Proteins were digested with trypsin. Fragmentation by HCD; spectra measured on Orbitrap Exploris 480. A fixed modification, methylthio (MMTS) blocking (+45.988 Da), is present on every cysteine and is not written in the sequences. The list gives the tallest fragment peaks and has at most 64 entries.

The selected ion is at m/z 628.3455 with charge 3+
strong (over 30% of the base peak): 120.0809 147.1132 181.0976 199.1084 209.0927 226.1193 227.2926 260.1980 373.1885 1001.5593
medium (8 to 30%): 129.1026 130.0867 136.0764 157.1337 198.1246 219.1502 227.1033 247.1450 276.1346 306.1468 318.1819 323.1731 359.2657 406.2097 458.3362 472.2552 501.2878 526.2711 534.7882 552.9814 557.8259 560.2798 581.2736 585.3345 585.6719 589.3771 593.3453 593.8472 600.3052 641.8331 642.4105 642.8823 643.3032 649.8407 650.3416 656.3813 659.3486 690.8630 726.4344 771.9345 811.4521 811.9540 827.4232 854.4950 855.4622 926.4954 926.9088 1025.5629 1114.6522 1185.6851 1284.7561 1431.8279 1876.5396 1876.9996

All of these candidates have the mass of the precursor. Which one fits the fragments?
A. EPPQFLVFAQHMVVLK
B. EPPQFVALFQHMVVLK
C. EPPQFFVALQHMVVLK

B, which is EPPQFVALFQHMVVLK.

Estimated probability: 99%
Peaks accounted for: 120.0809 imm F | 129.1026 y1-18 | 130.0867 y1-17 | 147.1132 y1 | 198.1246 int. PQ-28 | 199.1084 a2 | 209.0927 b2-18 | 219.1502 int. FV-28 | 226.1193 int. PQ | 227.1033 b2 | 247.1450 int. FV | 260.1980 y2 | 276.1346 int. QF | 306.1468 b3-18 | 318.1819 int. FVA | 323.1731 int. PPQ | 359.2657 y3 | 373.1885 int. PQF | 458.3362 y4 | 472.2552 int. PQFV | 501.2878 y8^2 | 552.9814 y14^3 | 557.8259 y9^2 | 581.2736 b5-18 | 585.3345 y15^3 | 585.6719 y15^3 13C | 589.3771 y5 | 593.3453 y10^2 | 593.8472 y10^2 13C | 642.8823 y11^2 | 656.3813 int. PQFVAL | 726.4344 y6 | 771.9345 y13-17^2 | 854.4950 y7 | 1001.5593 y8 | 1114.6522 y9 | 1185.6851 y10 | 1284.7561 y11 | 1431.8279 y12